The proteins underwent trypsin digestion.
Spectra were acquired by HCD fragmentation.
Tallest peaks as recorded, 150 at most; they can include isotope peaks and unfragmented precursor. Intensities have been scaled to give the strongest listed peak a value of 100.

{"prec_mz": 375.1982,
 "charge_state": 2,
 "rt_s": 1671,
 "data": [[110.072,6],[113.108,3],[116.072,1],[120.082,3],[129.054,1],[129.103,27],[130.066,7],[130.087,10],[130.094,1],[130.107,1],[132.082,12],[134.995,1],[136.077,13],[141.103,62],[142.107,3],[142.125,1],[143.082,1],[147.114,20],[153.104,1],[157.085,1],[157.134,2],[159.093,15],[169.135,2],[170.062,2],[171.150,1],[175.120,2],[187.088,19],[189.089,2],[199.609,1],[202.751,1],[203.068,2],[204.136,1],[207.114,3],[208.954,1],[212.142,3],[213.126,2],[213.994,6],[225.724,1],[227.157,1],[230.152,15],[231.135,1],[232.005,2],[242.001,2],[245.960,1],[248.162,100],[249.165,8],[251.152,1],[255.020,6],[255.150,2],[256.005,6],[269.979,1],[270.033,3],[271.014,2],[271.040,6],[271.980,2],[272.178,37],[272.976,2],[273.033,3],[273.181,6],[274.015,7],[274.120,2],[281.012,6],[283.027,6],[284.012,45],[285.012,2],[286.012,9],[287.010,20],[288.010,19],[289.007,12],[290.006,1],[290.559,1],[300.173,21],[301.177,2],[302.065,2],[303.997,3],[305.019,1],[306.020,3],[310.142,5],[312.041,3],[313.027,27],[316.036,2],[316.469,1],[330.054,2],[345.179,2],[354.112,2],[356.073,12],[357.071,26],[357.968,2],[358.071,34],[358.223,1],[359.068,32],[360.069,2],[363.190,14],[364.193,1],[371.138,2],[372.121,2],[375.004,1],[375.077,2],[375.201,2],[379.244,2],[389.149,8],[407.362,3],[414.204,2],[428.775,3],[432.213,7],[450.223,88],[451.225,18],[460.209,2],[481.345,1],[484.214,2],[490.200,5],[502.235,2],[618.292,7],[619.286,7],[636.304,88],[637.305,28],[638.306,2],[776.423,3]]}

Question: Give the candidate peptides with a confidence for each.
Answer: LWSDTK [0.99]

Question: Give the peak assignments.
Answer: y1 (147.114), y2 (248.162), y3 (363.190), y4 (450.223), y5 (636.304), b2 (300.173), b4 (502.235), y1-H2O (129.103), y1-NH3 (130.087), y2-H2O (230.152), y2-NH3 (231.135), y3-H2O (345.179), y4-H2O (432.213), y5-H2O (618.292), y5-NH3++ (310.142), a2 (272.178), prec++ (375.201), SD internal (203.068), WS internal (274.120), WSD-H2O internal (371.138), WSD internal (389.149), WSDT internal (490.200), imm W (159.093), y2 iso1 (249.165), a2 iso1 (273.181), b2 iso1 (301.177), y3 iso1 (364.193), y4 iso1 (451.225), y5 iso1 (637.305), y5 iso2 (638.306)

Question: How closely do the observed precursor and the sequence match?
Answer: Taking 375.1951 as the calculated m/z, the error equals +8.4 ppm.

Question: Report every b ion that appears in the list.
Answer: b2 and b4.

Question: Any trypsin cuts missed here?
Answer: Missed cleavages: none.

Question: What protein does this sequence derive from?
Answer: Protein phosphatase Slingshot homolog 1 (SSH1, Q8WYL5), residues 145 to 150.